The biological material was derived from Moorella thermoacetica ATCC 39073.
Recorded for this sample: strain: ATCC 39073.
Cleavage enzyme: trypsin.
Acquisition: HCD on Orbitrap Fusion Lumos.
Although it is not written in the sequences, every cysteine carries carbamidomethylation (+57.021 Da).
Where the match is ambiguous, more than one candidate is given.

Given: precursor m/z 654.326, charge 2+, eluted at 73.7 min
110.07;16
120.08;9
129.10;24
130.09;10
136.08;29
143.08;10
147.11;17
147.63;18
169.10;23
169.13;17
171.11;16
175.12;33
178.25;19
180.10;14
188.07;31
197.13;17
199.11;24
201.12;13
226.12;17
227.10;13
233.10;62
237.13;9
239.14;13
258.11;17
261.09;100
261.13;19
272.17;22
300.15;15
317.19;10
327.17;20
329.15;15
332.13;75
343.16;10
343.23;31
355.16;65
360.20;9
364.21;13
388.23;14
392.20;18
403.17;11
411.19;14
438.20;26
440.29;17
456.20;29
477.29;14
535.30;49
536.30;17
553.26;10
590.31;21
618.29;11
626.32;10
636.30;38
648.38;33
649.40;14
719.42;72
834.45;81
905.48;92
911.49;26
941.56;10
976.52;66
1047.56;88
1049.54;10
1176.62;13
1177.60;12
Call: MEAAADAIFAAAR
Certainty: medium
Alternatives: MEAAADALFAAAR - very low
These differ only by I and L, which have the same mass.
Fragment assignments (top candidate): 120.08: imm F | 143.08: internal AA | 175.12: y1+ | 233.10: a2+ | 258.11: internal AAD | 261.09: b2+ | 300.15: internal DAI | 317.19: y3+ | 329.15: internal AAAD | 332.13: b3+ | 343.16: internal EAAA | 388.23: y4+ | 403.17: b4+ | 535.30: y5+ | 648.38: y6+ | 719.42: y7+ | 834.45: y8+ | 905.48: y9+ | 976.52: y10+ | 1047.56: y11+